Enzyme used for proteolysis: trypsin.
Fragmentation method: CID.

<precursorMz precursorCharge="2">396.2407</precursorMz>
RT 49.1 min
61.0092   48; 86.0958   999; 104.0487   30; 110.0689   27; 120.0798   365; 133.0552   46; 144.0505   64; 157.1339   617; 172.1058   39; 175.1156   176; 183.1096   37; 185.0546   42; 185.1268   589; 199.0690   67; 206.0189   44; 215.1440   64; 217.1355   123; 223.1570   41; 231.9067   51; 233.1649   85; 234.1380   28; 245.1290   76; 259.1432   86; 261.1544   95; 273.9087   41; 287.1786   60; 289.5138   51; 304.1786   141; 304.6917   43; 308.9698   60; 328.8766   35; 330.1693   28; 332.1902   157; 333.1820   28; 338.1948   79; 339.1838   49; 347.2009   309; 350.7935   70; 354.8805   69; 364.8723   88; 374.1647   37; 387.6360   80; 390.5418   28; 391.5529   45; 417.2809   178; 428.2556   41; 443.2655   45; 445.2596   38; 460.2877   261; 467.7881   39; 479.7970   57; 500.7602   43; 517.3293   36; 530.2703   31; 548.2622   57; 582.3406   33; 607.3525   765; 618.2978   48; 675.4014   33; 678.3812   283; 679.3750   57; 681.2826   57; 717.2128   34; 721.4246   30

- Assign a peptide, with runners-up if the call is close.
  LAFIATR, near certain, 98%

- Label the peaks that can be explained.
  86.0958 [imm. L/I]; 120.0798 [imm. F]; 157.1339 [a2]; 175.1156 [y1]; 185.1268 [b2]; 259.1432 [y2-NH3]; 304.1786 [y5^2]; 330.1693 [y3-NH3]; 332.1902 [b3]; 347.2009 [y3]; 443.2655 [y4-NH3]; 460.2877 [y4]; 607.3525 [y5]; 678.3812 [y6]

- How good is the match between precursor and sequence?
  The calculated value is m/z 396.2423, and the resulting error is -4.1 ppm.